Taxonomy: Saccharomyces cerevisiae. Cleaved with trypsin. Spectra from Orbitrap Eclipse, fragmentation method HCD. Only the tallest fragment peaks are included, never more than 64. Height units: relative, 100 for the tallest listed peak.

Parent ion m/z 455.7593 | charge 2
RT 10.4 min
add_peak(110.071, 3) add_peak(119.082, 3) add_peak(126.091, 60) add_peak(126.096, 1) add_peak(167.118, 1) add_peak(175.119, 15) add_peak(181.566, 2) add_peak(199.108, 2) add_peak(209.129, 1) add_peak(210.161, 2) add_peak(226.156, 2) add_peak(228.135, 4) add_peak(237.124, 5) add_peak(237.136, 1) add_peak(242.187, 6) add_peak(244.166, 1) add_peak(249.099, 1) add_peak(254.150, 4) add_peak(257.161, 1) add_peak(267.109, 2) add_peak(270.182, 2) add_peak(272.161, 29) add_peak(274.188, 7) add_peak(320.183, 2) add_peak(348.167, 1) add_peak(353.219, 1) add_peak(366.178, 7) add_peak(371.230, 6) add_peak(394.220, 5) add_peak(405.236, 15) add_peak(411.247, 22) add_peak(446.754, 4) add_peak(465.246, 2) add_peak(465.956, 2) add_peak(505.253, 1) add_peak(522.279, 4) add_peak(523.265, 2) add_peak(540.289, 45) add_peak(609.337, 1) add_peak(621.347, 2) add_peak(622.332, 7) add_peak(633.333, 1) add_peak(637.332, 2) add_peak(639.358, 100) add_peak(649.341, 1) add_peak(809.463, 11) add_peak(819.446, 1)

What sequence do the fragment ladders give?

For precursor m/z 455.7593 and charge 2+: neutral mass 909.504 Da.

In the y series, reading runs from the C-terminus and begins at water plus a proton (19.018):
y1 175.119: +156.101 = R
y2 274.188: +99.069 = V
y3 411.247: +137.059 = H
y4 540.289: +129.042 = E
y5 639.358: +99.069 = V
y(n) 809.463: +170.105 = a gap that may be A + V, or G + L/I (this step gives no order)
Taking the last y ion from MH+ leaves 101.05 = T

b series, N-terminal end first, starting from the mass of a proton (1.007):
b(n) 272.161: +271.154 = a gap (residues unknown)
b(n) 371.230: +99.069 = V
b(n) 637.332: +266.102 = a gap that may be E + H (this step gives no order)
Whole peptide (MH+, less water) minus the last b ion: 255.17 = a gap that may be R + V (this step gives no order)

So far the sequence reads T{170.105}VEHVR, with masses in place of the unread parts.

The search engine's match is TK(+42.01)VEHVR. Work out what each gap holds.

170.105 = K(+42.01) (calculated 170.106)
The peptide's calculated mass is 909.503 Da.

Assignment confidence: 99%
Ion assignments: Imm-H = 110.071; Imm-K(ac)-NH3 = 126.091; y1 = 175.119; HV internal = 237.136; K(+42.01)V-CO internal = 242.187; a2 = 244.166; EH-H2O internal = 249.099; b2-H2O = 254.150; y2-NH3 = 257.161; EH internal = 267.109; K(+42.01)V internal = 270.182; b2 = 272.161; y2 = 274.188; y5^2+ = 320.183; VEH-H2O internal = 348.167; b3-H2O = 353.219; VEH internal = 366.178; b3 = 371.230; y3-NH3 = 394.220; y6^2+ = 405.236; y3 = 411.247; parent-H2O^2+ = 446.754; VEHV internal = 465.246; y4-H2O = 522.279; y4-NH3 = 523.265; y4 = 540.289; a5 = 609.337; y5-H2O = 621.347; y5-NH3 = 622.332; b5 = 637.332; y5 = 639.358; y6 = 809.463